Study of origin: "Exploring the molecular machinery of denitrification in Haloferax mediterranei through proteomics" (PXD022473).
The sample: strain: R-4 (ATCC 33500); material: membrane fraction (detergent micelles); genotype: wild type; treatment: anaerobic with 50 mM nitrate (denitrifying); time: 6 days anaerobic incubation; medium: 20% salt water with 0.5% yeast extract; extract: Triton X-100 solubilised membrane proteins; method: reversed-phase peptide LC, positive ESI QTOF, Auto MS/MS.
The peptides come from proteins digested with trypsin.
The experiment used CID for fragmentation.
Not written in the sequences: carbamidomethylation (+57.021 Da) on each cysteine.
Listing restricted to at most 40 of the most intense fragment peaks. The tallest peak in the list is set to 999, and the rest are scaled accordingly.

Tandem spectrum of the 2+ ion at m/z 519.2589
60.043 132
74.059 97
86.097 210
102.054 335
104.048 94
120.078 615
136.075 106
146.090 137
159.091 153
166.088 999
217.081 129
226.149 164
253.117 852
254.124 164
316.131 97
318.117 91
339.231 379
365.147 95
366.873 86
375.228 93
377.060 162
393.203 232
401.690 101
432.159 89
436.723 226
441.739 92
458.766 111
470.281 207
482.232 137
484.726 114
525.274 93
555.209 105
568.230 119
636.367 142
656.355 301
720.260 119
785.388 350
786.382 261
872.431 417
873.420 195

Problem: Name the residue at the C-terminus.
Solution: Phenylalanine (F)

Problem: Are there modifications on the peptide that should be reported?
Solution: No, there is none to report.

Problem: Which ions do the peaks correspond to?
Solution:
- 166.088: y1
- 253.117: y2
- 568.230: y4
- 470.281: b4
- 656.355: b5
- 785.388: b6
- 393.203: b6^2+
- 872.431: b7
- 436.723: b7^2+
- 217.081: int(ES)
- 316.131: int(WE)
- 86.097: imm. L/I
- 102.054: imm. E
- 120.078: imm. F
- 159.091: imm. W

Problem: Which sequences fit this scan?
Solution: KPIMWESF (prob. 85%)